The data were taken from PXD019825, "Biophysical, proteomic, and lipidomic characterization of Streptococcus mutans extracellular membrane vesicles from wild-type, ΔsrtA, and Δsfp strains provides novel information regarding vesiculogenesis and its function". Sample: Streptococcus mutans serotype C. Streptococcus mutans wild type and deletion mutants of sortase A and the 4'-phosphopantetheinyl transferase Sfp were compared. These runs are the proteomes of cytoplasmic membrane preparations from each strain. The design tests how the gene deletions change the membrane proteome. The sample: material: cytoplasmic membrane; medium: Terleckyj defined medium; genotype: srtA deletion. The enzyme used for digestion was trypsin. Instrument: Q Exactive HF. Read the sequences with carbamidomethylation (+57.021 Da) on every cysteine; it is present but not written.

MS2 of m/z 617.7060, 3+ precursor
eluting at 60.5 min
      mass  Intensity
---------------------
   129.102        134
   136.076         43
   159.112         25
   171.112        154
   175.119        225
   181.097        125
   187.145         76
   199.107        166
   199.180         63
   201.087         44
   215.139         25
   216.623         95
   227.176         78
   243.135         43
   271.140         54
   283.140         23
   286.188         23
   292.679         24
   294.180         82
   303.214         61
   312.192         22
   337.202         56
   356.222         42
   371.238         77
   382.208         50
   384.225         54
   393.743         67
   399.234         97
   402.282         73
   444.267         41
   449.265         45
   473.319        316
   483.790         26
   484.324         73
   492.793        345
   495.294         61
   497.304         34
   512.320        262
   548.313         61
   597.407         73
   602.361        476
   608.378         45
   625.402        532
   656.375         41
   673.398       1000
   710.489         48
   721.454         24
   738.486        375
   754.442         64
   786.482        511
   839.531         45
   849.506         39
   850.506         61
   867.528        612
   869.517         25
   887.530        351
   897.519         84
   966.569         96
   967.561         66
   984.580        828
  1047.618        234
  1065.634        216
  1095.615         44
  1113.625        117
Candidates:
1. KGNVILLEPTIAEAVKR, probability 0.99
Modified residues: none | Molecular formula: C83H147N23O24 | Theoretical neutral mass: 1850.0989 Da | Cleavages seen: 13 of 16 | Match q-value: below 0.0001 | Protein match: Arginine--tRNA ligase (argS, Q8DRW2) | Position in protein: 376-392 | Observed mass: 1850.096 Da
Assigned peaks:
| m/z | ion |
|---|---|
| 175.119 | y1 |
| 303.214 | y2 |
| 402.282 | y3 |
| 473.319 | y4 |
| 602.361 | y5 |
| 673.398 | y6 |
| 337.202 | y6(2+) |
| 786.482 | y7 |
| 393.743 | y7(2+) |
| 887.530 | y8 |
| 444.267 | y8(2+) |
| 984.580 | y9 |
| 492.793 | y9(2+) |
| 1113.625 | y10 |
| 399.234 | b4 |
| 512.320 | b5 |
| 625.402 | b6 |
| 738.486 | b7 |
| 867.528 | b8 |
| 1065.634 | b10 |
| 286.188 | y2-NH3 |
| 292.679 | y5-H2O(2+) |
| 656.375 | y6-NH3 |
| 869.517 | y8-H2O |
| 966.569 | y9-H2O |
| 967.561 | y9-NH3 |
| 483.790 | y9-H2O(2+) |
| 1095.615 | y10-H2O |
| 548.313 | y10-H2O(2+) |
| 283.140 | b3-NH3 |
| 382.208 | b4-NH3 |
| 495.294 | b5-NH3 |
| 608.378 | b6-NH3 |
| 721.454 | b7-NH3 |
| 850.506 | b8-NH3 |
| 1047.618 | b10-H2O |
| 371.238 | a4 |
| 484.324 | a5 |
| 597.407 | a6 |
| 710.489 | a7 |
| 839.531 | a8 |
| 171.112 | internal AV |
| 181.097 | internal PT-H2O |
| 187.145 | internal TI-CO |
| 199.107 | internal PT |
| 199.180 | internal IL-CO |
| 201.087 | internal AE |
| 215.139 | internal TI |
| 227.176 | internal IL |
| 243.135 | internal LE |
| 271.140 | internal GNV |
| 294.180 | internal PTI-H2O |
| 312.192 | internal PTI |
| 384.225 | internal GNVI |